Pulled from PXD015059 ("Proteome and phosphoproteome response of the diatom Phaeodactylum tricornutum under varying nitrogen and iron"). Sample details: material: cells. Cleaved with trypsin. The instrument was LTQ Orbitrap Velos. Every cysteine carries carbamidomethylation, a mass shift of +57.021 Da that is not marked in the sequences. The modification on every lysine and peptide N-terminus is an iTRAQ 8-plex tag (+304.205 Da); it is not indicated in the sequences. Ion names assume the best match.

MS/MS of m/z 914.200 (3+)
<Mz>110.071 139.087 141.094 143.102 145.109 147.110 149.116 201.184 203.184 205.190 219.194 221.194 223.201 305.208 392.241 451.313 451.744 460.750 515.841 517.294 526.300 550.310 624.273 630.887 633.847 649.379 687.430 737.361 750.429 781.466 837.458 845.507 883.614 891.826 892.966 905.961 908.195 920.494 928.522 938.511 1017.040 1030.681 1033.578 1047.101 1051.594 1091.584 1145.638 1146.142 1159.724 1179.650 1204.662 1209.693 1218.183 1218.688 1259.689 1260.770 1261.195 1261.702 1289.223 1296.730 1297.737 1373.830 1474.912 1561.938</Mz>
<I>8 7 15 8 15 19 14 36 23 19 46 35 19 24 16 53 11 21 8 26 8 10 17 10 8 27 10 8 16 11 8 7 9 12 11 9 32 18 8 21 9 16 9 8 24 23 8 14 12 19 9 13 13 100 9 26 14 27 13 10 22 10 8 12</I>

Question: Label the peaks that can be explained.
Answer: {"451.313": "y1", "908.195": "precursor-H2O 3+", "649.379": "b4", "1260.770": "y5", "1051.594": "b8", "938.511": "b7", "1179.650": "b9", "920.494": "b7-H2O", "392.241": "b1", "750.429": "b5", "1030.681": "y3", "1146.142": "b16 2+ M+1", "1561.938": "y8", "1159.724": "y4", "781.466": "y8 2+", "630.887": "y5 2+", "550.310": "b3", "687.430": "y6 2+", "1033.578": "b8-H2O", "883.614": "y2", "1145.638": "b16 2+", "515.841": "y3 2+", "837.458": "b6", "1474.912": "y7", "845.507": "y9 2+"}

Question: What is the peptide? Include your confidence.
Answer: SGTVTSTLQSTLTEFKK (99%)